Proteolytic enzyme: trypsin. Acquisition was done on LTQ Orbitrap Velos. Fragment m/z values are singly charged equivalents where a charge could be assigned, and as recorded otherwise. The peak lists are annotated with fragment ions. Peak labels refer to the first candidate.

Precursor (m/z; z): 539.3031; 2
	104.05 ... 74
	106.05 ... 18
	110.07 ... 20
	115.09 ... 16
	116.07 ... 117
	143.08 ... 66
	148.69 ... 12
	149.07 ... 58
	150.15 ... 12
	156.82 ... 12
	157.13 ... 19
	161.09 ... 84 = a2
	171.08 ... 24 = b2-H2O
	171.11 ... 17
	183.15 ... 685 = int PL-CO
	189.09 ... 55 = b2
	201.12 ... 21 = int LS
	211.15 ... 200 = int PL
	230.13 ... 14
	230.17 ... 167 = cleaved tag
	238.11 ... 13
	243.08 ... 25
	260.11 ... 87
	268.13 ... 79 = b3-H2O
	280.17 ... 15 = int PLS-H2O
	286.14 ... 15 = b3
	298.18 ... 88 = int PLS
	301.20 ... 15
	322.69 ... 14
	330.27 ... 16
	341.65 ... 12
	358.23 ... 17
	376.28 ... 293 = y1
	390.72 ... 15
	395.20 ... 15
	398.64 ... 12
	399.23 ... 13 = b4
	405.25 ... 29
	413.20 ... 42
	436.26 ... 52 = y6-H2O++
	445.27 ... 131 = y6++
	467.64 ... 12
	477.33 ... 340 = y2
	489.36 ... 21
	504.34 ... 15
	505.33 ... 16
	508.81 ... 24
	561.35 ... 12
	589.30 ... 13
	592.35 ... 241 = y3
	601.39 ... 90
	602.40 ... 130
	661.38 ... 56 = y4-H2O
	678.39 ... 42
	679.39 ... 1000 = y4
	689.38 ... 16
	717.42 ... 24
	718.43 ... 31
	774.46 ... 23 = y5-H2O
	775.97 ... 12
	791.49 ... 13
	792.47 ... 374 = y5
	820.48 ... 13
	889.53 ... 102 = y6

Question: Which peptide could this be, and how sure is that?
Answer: STPLSDTK(tmt) [secure, 99%]

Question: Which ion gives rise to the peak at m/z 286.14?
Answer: The peak at m/z 286.14 is b3: the first 3 residues (STP), charge 1+.